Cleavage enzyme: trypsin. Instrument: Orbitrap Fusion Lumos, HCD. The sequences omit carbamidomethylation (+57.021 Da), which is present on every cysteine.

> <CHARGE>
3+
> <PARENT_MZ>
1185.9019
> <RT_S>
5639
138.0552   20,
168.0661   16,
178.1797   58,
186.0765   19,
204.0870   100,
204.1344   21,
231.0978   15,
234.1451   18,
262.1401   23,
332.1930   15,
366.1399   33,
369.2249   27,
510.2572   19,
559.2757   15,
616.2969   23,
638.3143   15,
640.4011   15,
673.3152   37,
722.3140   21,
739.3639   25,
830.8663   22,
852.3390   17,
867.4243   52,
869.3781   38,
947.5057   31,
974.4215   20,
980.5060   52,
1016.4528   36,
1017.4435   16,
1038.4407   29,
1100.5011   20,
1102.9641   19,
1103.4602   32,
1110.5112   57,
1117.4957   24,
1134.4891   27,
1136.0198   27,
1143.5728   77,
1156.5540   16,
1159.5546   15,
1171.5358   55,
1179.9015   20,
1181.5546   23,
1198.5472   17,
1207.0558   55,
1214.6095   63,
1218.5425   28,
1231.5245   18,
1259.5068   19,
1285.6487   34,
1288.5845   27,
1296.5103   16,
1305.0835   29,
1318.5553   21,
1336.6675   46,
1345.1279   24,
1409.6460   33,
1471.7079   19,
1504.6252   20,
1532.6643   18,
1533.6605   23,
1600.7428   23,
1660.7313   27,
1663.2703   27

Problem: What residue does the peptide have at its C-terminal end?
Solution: It is lysine (K).

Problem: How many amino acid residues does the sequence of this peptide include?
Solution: Number of residues: 31.

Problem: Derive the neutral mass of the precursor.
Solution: The value is 3554.684 Da, the product of (m/z − 1.00728) and 3.

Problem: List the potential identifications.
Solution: KSPLTICFPEYPGSNTYEDAAAYIQTQFESK (very high, 99%)

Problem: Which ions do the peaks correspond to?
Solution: y9 1143.5728; y10 1214.6095; y20(2+) 1110.5112; b21(2+) 1171.5358; b22(2+) 1207.0558; y7 867.4243; y8 980.5060; b11 1336.6675; y11 1285.6487; b8 947.5057; y23(2+) 1305.0835; b23(2+) 1288.5845; b20(2+) 1136.0198; y6 739.3639; b24(2+) 1345.1279; y14 1600.7428; b19(2+) 1100.5011; p-18(3+) 1179.9015; y4 510.2572; y13 1471.7079; y2 234.1451; b22-17(2+) 1198.5472; y5 638.3143; b6 640.4011